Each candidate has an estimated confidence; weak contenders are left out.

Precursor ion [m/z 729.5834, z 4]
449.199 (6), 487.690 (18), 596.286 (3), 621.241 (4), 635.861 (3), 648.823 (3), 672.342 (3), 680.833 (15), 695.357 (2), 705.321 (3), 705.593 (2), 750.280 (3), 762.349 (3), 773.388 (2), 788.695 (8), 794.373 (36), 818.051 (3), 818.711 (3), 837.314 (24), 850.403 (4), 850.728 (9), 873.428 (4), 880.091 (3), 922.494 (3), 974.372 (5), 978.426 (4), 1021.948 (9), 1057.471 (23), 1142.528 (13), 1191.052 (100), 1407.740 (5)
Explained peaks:
- 449.199: y(3)
- 621.241: y(5)
- 750.280: y(6)
- 837.314: y(7)
- 974.372: y(8)
- 487.690: y(8)++
- 978.426: y(18)++
- 1021.948: y(19)++
- 1057.471: y(20)++
- 705.321: y(20)+++
- 1142.528: y(22)++
- 1191.052: y(23)++
- 794.373: y(23)+++
- 818.051: y(24)+++
- 850.403: y(25)+++
- 873.428: b(9)
- 922.494: b(20)-H3PO4++
Best match: AKS(+79.97)PAPGLASGDRPPSVSSVHSEGDC(+57.02)NR
Confidence: 0.90
Mods: phosphorylation on S3 and carbamidomethylation on C26; Calculated monoisotopic mass: 2914.3029 Da; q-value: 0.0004; Organism: Homo sapiens; Order not fixed by the main ion series: A1-S3, G7-L8, G11-V20, G24-D25, C26-R28

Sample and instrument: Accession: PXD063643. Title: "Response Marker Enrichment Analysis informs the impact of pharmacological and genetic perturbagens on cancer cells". The sample originates from Homo sapiens. Conditions of this sample: strain: HL-60; material: acute myeloid leukaemia cell line cells; health: acute myeloid leukaemia; treatment: cytarabine; dose: 2 µM; time: 2 h; extract: phosphopeptide enrichment (TiO2). Protease: trypsin. The experiment used Q Exactive as its mass spectrometer.